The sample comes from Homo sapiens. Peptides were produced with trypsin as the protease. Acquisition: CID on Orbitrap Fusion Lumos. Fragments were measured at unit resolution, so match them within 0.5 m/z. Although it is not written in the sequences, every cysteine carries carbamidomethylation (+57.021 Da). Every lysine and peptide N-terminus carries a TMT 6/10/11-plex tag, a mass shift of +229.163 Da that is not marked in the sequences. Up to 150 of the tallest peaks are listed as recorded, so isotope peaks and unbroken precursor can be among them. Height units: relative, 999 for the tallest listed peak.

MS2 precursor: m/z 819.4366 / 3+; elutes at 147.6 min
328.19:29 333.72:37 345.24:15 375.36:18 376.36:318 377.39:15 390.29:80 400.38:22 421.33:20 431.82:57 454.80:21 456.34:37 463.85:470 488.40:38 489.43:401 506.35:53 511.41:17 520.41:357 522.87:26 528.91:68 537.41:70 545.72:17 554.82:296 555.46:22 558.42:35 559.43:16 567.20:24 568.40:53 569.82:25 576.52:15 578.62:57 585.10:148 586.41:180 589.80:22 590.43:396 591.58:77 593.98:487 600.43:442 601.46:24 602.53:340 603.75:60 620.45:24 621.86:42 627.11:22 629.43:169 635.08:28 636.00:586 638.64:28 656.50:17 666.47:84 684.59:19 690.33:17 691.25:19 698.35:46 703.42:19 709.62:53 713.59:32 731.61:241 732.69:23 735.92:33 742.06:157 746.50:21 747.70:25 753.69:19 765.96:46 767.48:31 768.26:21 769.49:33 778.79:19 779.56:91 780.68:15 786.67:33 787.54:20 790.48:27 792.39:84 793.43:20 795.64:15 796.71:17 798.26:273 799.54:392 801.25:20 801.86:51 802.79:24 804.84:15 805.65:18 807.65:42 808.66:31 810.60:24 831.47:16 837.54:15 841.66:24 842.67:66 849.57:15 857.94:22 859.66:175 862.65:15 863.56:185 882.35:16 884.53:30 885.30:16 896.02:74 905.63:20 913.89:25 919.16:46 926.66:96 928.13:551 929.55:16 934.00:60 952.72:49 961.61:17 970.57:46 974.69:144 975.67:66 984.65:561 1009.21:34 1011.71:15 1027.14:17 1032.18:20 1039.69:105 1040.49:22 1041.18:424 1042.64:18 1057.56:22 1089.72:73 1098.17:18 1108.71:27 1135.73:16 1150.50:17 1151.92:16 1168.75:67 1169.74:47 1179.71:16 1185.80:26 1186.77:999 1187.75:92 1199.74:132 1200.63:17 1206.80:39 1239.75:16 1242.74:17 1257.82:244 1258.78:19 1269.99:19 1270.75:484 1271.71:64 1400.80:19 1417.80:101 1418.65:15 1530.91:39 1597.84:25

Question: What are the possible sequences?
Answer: LGHELM(+15.99)LCAPDDQELLK, 0.99

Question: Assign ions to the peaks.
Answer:
y1 376.36
y1+i 377.39
b5²⁺ 390.29
b2 400.38
b6²⁺ 463.85
y2 489.43
b7²⁺ 520.41
b3 537.41
y8-H2O²⁺ 585.10
y8²⁺ 593.98
b8²⁺ 600.43
y3 602.53
y9²⁺ 629.43
b9²⁺ 636.00
b4 666.47
y10²⁺ 709.62
y4-H2O 713.59
y4 731.61
y4+i 732.69
b11²⁺ 742.06
y11²⁺ 765.96
b5 779.56
b5+i 780.68
b12²⁺ 799.54
y5-H2O 841.66
y5 859.66
b13²⁺ 863.56
y13²⁺ 896.02
b6 926.66
b14²⁺ 928.13
y6 974.69
y6+i 975.67
b15²⁺ 984.65
b7 1039.69
b7+i 1040.49
b16²⁺ 1041.18
y7 1089.72
y8-H2O 1168.75
y8 1186.77
y8+i 1187.75
b8 1199.74
b8+i 1200.63
y9 1257.82
y9+i 1258.78
b9 1270.75
b9+i 1271.71
y10 1417.80
y10+i 1418.65
y11 1530.91
b12 1597.84

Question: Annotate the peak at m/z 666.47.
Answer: The annotation at m/z 666.47 is b4, which stands for the first 4 residues (LGHE), charge 1+.

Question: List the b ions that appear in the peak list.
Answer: b2, b3, b4, b5, b6, b7, b8, b9, b11, b12, b13, b14, b15 and b16.

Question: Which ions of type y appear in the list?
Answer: y1, y2, y3, y4, y5, y6, y7, y8, y9, y10, y11 and y13.